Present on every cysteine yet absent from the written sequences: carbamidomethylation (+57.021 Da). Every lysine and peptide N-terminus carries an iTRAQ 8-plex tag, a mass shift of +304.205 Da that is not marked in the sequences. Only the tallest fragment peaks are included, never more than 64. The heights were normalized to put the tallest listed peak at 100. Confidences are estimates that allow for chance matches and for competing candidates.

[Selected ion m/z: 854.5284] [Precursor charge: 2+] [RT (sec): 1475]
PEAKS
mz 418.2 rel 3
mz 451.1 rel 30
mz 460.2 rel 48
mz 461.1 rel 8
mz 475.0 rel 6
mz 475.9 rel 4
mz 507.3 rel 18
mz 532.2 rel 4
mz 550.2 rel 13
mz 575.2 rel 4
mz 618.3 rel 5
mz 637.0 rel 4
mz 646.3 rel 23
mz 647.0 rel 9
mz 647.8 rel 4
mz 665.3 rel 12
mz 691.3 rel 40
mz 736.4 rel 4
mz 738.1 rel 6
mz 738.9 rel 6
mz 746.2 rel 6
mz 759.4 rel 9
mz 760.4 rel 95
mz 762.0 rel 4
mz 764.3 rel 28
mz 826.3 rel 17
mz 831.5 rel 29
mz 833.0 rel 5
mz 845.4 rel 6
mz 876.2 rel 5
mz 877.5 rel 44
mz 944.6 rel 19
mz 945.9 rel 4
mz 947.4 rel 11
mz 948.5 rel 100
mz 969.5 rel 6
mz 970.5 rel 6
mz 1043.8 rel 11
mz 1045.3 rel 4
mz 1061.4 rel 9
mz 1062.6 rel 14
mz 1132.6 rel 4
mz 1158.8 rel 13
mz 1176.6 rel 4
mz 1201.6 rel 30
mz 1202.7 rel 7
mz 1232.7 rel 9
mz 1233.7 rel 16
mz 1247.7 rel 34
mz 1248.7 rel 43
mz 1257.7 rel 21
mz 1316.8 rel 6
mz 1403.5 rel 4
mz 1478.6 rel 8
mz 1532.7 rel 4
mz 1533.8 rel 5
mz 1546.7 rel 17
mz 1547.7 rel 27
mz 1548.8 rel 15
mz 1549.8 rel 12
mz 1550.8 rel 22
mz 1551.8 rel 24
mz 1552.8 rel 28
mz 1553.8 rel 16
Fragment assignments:
| m/z | ion |
|---|---|
| 451.1 | y1 |
| 507.3 | b2 |
| 532.2 | y2-H2O |
| 550.2 | y2 |
| 646.3 | y3-NH3 |
| 665.3 | b4 |
| 736.4 | a5 |
| 746.2 | b5-H2O |
| 760.4 | y4 |
| 764.3 | b5 |
| 831.5 | y5 |
| 845.4 | p-H2O++ |
| 877.5 | b6 |
| 944.6 | y6 |
| 948.5 | b7 |
| 1043.8 | y7 |
| 1158.8 | b9 |
| 1201.6 | y9 |
| 1202.7 | y9 isotope |
| 1257.7 | b10 |
| 1316.8 | y10 |
Peptide: SDGTVLAPIVK [very strong, 99%]
Calculated mass: 1707.0392 Da
Precursor mass error: +1.8 ppm
Intensity explained: 49%
Bond coverage: 8 of 10
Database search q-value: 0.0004
Residues whose order the peaks leave open: G3-T4, P8-I9

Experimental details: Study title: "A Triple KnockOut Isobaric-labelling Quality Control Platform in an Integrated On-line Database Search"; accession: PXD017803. Origin (species): Saccharomyces cerevisiae. Cleaved with trypsin. Fragmented by CID. Fragment m/z values are accurate only to about 0.5.